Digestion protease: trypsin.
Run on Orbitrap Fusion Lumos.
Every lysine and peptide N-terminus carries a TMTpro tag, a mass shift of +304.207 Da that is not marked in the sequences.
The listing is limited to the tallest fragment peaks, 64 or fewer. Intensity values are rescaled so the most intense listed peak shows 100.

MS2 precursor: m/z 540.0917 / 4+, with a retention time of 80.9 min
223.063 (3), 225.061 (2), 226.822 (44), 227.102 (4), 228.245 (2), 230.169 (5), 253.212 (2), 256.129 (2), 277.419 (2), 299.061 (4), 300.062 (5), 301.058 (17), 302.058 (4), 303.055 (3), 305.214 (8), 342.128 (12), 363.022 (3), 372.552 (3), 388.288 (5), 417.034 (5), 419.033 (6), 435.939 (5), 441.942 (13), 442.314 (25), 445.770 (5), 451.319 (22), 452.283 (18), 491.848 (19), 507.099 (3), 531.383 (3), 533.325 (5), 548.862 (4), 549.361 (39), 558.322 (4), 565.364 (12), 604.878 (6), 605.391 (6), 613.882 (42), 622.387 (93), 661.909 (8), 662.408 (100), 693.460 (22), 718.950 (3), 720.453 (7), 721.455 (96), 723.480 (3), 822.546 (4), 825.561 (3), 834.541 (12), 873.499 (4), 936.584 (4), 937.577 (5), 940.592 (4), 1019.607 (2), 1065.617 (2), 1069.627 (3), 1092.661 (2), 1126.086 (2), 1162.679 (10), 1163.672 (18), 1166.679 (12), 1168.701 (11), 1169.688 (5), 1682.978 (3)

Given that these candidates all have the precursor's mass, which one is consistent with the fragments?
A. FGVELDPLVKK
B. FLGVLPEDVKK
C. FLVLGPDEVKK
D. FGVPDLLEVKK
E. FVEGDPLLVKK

Option B: FLGVLPEDVKK. The matched b and y ions number 4 for A, 13 for B, 9 for C, 4 for D and 4 for E.

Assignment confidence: 99%
Annotated peaks:
y6^2: 662.408
b4: 721.455
b3: 622.387
y5^2: 613.882
y4^2: 549.361
y2^2: 442.314
a4: 693.460
y1: 451.319
y3^2: 491.848
b1: 452.283
y6^3: 441.942
internal-PED: 342.128
b5: 834.541
b2: 565.364
tag ion: 305.214
y5-18^2: 604.878
internal-PEDVK: 873.499
internal-PE: 227.102
y7^2: 718.950